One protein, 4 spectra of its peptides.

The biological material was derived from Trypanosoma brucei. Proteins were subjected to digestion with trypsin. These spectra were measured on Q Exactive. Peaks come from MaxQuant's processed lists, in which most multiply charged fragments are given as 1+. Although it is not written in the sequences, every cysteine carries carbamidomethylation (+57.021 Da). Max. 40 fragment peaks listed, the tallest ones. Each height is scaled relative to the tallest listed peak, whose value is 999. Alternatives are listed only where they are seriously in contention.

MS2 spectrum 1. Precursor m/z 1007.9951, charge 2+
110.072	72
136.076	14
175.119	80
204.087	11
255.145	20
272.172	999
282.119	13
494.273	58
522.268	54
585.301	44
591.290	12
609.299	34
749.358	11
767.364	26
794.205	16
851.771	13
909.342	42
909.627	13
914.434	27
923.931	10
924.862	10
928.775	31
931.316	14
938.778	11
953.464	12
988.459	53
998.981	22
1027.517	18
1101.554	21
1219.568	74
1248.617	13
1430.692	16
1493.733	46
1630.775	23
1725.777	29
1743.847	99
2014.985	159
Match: VLDGHSGTFISTNTPTDPR
Probability: 0.99
Peak labels:
272.17 y2
2014.99 p
1743.85 b17
175.12 y1
110.07 imm(H)
494.27 a5
522.27 b5
988.46 y9
1493.73 y14
585.30 y5
609.30 b6
1725.78 b17-H2O
914.43 b9
767.36 b8
1630.78 y15
998.98 p-H2O++
1101.55 y10
255.15 y2-NH3
1027.52 b10
1430.69 b14
282.12 internal GHS
1248.62 y11
591.29 b6-H2O
749.36 b8-H2O

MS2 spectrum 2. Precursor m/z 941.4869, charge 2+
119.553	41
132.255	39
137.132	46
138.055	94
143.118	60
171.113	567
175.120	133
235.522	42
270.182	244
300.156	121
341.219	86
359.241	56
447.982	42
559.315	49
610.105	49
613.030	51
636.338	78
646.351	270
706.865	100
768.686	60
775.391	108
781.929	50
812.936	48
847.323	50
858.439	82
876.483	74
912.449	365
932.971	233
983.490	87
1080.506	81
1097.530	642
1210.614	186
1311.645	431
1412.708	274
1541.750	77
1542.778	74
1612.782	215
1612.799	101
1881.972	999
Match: VAVAETTLNAHESAELAR
Probability: 0.99
Peak labels:
1881.97 p
1097.53 y10
171.11 b2
1311.65 y12
912.45 y8
1412.71 y13
646.35 y6
270.18 b3
932.97 p-NH3++
1210.61 y11
175.12 y1
300.16 internal VAE
775.39 y7
1612.80 y15
706.87 y13++
983.49 y9
341.22 b4
1080.51 y10-NH3
1541.75 y14
143.12 a2
359.24 y3
559.32 y5

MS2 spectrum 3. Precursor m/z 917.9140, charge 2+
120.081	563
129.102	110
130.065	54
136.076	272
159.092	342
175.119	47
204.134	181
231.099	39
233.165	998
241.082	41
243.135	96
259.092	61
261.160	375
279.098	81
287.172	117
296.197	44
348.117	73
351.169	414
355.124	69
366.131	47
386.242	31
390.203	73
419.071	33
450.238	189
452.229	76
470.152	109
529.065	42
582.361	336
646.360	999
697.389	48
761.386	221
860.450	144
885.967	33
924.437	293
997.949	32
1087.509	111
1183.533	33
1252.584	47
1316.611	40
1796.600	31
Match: FIEENDYYDPVVM[Oxidation]GK
Probability: 0.99
Peak labels:
646.36 y6
233.17 a2
120.08 imm(F)
351.17 y3
261.16 b2
582.36 y6-CH4SO
136.08 imm(Y)
761.39 y7
450.24 y4
204.13 y2
860.45 y8-CH4SO
287.17 y3-CH4SO
1087.51 y9
129.10 y1-H2O
243.14 internal IE
279.10 internal DY
390.20 b3
259.09 internal EE
697.39 y7-CH4SO
1252.58 y11-CH4SO
296.20 internal PVV
241.08 internal EE-H2O
231.10 internal EE-CO
386.24 y4-CH4SO

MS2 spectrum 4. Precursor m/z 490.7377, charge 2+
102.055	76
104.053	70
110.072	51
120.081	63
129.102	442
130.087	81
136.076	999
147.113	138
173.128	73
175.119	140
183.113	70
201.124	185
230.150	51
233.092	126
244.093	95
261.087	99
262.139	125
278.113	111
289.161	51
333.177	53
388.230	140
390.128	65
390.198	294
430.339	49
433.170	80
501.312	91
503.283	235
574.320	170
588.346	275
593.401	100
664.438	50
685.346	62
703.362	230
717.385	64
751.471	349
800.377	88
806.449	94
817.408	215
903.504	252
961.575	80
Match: YNEALGADK
Probability: 0.99
Peak labels:
136.08 imm(Y)
129.10 y1-H2O
390.20 y4
503.28 y5
703.36 y7
817.41 y8
574.32 y6
147.11 y1
262.14 y2
278.11 b2
261.09 b2-NH3
244.09 internal NE
800.38 y8-NH3
130.09 y1-NH3
102.06 imm(E)
390.13 b3-NH3
685.35 y7-H2O
333.18 y3

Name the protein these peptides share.
Clathrin heavy chain (Tb10.70.0830, Q38B01).